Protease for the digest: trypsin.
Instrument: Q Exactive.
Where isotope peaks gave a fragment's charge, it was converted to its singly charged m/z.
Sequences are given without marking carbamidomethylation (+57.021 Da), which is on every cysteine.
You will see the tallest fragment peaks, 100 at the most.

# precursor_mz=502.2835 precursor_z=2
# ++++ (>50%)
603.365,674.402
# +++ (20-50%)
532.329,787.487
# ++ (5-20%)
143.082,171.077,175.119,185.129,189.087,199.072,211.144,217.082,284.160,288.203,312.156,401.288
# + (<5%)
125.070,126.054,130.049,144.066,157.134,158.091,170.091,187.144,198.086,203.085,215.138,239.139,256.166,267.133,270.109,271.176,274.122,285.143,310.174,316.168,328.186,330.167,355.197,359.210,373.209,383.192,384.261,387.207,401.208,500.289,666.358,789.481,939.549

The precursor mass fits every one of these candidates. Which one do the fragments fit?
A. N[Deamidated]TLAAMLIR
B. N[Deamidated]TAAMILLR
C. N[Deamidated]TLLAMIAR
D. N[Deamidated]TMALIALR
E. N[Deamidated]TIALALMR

The answer is N[Deamidated]TLAAMLIR, option A. Matching b and y ions: 10 for A, 5 for B, 5 for C, 4 for D and 7 for E.

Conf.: firm, 98%
Matched peaks:
143.082: internal AA
157.134: internal LA-CO
158.091: y1-NH3
175.119: y1
185.129: internal LA
187.144: internal TL-CO
189.087: a2
199.072: b2-H2O
203.085: internal AM
215.138: internal TL
217.082: b2
256.166: internal LAA
271.176: y2-NH3
274.122: internal AAM
288.203: y2
312.156: b3-H2O
316.168: internal AML
330.167: b3
373.209: a4
383.192: b4-H2O
384.261: y3-NH3
387.207: internal LAAM
401.208: b4
401.288: y3
532.329: y4
603.365: y5
674.402: y6
787.487: y7